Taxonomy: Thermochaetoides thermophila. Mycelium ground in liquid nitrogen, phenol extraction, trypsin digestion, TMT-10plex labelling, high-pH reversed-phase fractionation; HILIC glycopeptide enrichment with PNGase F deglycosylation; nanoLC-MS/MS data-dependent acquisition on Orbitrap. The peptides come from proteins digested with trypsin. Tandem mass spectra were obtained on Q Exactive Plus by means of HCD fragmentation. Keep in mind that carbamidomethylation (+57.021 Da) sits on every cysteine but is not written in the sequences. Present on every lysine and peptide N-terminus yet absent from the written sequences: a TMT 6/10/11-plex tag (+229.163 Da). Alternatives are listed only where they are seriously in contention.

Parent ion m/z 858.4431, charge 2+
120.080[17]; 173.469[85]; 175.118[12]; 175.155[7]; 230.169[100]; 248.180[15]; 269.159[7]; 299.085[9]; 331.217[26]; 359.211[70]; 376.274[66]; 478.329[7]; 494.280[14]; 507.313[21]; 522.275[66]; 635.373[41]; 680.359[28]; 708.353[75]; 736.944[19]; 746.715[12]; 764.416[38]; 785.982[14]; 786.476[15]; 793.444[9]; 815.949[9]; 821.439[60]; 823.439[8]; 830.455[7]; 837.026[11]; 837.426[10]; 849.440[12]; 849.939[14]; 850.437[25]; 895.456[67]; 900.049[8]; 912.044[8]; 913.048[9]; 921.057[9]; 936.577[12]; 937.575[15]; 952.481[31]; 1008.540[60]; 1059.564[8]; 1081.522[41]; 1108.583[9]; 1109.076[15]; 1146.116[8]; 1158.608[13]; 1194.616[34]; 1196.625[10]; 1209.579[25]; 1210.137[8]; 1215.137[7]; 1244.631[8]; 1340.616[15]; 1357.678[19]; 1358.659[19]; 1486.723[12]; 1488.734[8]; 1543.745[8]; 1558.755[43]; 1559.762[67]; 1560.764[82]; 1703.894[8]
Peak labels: 376.274 [y1 +K], 507.313 [y2 +M], 635.373 [y3 +Q], 764.416 [y4 +E], 895.456 [y5 +M], 1008.540 [y6 +L], 1194.616 [y7 +W], 1357.678 [y8 +Y], 359.211 [b1 +E], 522.275 [b2 +Y], 708.353 [b3 +W], 821.439 [b4 +L], 952.481 [b5 +M], 1081.522 [b6 +E], 1209.579 [b7 +Q], 1340.616 [b8 +M], 331.217 [a1], 494.280 [a2], 680.359 [a3], 793.444 [a4], 849.440 [precursor-H2O++], 849.939 [precursor-NH3++], 230.169 [whole tag], 850.437 [precursor-NH3++ M+1]
Call: EYWLMEQMK (0.99)
Modified residues: only the fixed ones
Elemental formula: C73[13C]8H124N14[15N]2O20S2
Matched intensity: 59%
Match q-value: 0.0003
Observed mass: 1714.872 Da
Residues whose order the peaks leave open: none